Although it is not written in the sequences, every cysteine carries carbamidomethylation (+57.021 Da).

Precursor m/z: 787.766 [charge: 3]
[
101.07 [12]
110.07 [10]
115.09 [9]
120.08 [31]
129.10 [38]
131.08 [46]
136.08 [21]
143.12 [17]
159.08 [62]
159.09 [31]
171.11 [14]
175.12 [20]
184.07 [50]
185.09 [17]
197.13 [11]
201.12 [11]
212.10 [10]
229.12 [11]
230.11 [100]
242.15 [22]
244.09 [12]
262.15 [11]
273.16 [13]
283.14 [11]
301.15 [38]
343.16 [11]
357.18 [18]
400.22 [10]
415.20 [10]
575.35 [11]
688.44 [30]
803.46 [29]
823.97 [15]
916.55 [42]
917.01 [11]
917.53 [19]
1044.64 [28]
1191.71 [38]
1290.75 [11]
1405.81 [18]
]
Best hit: SAAAVEWLQDVFKLDLTLVSR, 99%
Mods: none; Backbone bonds with an ion: 15 of 20; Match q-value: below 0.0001; Observed mass: 2360.276 Da; Stretches of unproven order: S1-A2, L8-Q9, D10-V11, T17-V19
Peaks accounted for: 101.07 is imm. Q, 120.08 is imm. F, 131.08 is a2, 143.12 is int AV-CO, 159.08 is b2, 159.09 is imm. W, 171.11 is int AV, 175.12 is y1, 201.12 is int VE-CO, 212.10 is b3-H2O, 229.12 is int VE, 230.11 is b3, 242.15 is int LQ, 244.09 is int QD, 262.15 is y2, 273.16 is a4, 283.14 is b4-H2O, 301.15 is b4, 343.16 is int QDV, 357.18 is int LQD, 400.22 is b5, 415.20 is int VEW, 575.35 is y5, 688.44 is y6, 803.46 is y7, 823.97 is y14²⁺, 916.55 is y8, 917.01 is y15²⁺, 1044.64 is y9, 1191.71 is y10, 1405.81 is y12

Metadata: Taxon: Neurospora crassa. Experimental condition: strain: FGSC 2489; genotype: wild type; medium: Vogel's salts, pre-grown on 2% sucrose; treatment: D-galacturonic acid + L-rhamnose; dose: 1 mM each; time: 2 minute. Proteolysis: trypsin. MS instrument: Q Exactive.